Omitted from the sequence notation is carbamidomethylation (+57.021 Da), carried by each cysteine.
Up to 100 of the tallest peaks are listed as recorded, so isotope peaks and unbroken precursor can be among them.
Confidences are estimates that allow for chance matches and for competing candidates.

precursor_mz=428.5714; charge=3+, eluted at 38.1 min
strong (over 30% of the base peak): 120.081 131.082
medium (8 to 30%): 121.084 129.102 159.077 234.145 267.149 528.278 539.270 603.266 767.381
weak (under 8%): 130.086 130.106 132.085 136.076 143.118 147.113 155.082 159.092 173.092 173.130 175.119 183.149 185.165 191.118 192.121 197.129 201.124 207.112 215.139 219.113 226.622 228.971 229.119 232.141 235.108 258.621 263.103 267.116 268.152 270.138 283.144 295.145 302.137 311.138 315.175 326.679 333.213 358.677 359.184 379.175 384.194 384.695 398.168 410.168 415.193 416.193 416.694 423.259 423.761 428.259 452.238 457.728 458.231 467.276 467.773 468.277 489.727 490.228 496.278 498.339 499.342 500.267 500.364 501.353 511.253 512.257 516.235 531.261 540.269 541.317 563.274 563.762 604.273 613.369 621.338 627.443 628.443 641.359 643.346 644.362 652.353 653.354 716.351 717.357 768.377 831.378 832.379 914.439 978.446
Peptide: KGDNIIFYVSK
Estimated confidence: 0.99
Molecular formula: C60H94N14O17; Theoretical neutral mass: 1282.6921 Da; Intensity explained: 37%; Precursor neutral mass: 1282.692 Da
Marked peaks:
120.08 → F immonium
121.08 → F immonium isotope
129.10 → y1-H2O
130.09 → y1-NH3
130.11 → y1-H2O isotope
136.08 → Y immonium
147.11 → y1
234.15 → y2
333.21 → y3
398.17 → b4-NH3
415.19 → b4
496.28 → y4
511.25 → b5-NH3
512.26 → b5-NH3 isotope
528.28 → b5
613.37 → a6
641.36 → b6
643.35 → y5
Apparently also in the isolation window: SAFFDLSHM[Oxidation]GR, charge 3, m/z 428.53; its peaks: b2 159.08, y1 175.12, y2 232.14, y3 379.18, y4 516.24, y5 603.27, y6 716.35, y7 831.38, y8 978.45

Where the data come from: Sample conditions: organism: Metallosphaera javensis; material: whole cells; treatment: none (host monoculture). Enzyme: trypsin. The spectra come from Orbitrap Exploris 480, and fragmentation was by HCD.